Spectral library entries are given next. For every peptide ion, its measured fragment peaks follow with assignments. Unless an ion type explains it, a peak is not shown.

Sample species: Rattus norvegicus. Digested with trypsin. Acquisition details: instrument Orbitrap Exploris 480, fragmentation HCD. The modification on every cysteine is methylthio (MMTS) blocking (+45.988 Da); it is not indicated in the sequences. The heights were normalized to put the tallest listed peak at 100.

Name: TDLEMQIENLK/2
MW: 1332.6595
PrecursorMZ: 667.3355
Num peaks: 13
129.102 49 y1-H2O
130.086 26 y1-NH3
147.113 70 y1
189.087 31 a2
217.082 79 b2
260.196 26 y2
330.164 30 b3
503.285 26 y4
616.371 31 y5
744.426 37 y6
875.464 100 y7
1004.517 70 y8
1117.592 30 y9
How sure: very high, 99%